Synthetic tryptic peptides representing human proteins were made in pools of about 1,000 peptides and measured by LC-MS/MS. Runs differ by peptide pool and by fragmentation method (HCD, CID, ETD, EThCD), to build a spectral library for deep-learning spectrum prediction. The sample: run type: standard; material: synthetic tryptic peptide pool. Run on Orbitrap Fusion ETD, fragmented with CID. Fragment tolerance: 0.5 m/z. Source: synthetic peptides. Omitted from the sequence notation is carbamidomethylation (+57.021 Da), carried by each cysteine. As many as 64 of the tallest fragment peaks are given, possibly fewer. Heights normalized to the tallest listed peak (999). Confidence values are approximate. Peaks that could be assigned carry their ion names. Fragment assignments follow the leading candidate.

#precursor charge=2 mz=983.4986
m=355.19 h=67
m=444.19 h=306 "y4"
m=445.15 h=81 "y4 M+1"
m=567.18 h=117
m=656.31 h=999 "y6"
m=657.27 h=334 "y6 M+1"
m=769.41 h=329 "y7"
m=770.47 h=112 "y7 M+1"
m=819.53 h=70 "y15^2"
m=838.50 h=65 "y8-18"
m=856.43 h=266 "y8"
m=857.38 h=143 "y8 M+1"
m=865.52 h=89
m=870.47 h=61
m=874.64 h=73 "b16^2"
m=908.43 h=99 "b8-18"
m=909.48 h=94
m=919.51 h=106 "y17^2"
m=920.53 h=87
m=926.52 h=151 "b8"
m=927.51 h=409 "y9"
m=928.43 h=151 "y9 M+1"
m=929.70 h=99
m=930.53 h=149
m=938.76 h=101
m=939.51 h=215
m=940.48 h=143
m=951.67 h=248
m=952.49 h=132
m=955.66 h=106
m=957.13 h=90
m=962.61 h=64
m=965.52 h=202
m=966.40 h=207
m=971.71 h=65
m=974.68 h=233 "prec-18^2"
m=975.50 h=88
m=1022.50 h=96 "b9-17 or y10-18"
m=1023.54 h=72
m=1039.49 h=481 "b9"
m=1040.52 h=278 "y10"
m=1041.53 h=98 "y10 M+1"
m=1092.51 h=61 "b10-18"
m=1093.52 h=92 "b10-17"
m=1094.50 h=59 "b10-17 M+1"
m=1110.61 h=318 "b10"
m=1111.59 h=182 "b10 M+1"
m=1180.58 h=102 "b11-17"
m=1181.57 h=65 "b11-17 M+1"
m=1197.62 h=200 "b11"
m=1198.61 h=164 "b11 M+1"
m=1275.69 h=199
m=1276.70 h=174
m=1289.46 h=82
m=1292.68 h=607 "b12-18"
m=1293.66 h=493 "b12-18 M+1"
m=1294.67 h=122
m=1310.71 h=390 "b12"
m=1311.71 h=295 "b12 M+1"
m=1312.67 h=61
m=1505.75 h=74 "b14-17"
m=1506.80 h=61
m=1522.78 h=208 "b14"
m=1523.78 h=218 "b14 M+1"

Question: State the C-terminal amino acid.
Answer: Alanine, i.e. A.

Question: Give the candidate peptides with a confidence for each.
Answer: QAEIAHLYIASLPDPQEA
Confidence: very strong, 99%

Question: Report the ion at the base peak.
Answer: That peak, m/z 656.31, is y6: the last 6 residues (PDPQEA), charge 1+.